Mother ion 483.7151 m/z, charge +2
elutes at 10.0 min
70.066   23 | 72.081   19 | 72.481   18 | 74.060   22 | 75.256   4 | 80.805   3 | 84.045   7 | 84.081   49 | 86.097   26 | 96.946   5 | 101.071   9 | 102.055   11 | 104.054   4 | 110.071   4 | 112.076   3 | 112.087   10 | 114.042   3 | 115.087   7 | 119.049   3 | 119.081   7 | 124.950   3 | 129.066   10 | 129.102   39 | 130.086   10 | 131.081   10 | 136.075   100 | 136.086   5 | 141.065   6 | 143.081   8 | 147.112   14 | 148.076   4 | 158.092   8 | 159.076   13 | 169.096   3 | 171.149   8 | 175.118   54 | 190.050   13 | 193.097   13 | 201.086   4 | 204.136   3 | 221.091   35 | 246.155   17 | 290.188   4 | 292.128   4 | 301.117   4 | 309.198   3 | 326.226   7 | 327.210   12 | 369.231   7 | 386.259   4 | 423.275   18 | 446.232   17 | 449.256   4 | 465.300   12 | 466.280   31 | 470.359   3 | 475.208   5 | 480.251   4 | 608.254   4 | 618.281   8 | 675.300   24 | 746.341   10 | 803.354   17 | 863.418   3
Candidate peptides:
* YGAGGDAEAR (0.99)
Chemical formula: C39H59N13O16
Precursor error: -4.8 ppm
Share of listed intensity explained: 41%
Bond coverage: 7 of 9
From protein: Putative alpha-glucosidase (aglA, A0A0K2GHC2)
Taxon: Nitrospira moscoviensis
Stretches of unproven order: G5-D6, A7-E8
Fragment assignments:
136.075	imm. Y
175.118	y1
221.091	b2
675.300	y7
803.354	y9
246.155	y2
446.232	y4
193.097	a2
102.055	imm. E
746.341	y8
112.087	imm. R-NH3
618.281	y6
158.092	y1-NH3
84.045	imm. E-H2O
475.208	precursor-NH3++
292.128	b3

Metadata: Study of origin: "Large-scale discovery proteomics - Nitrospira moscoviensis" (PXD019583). Sample source (organism): Nitrospira moscoviensis. The sample: run type: fraction series; strain: M-1; genome: NZ_CP011801.1; material: cells; medium: NOB mineral salts medium with nitrite; setting: membrane bioreactor, steady state; extract: soluble protein fraction, high pH reversed-phase fractionated; fraction: high pH fraction 1. Digested with trypsin. MS instrument: Q Exactive.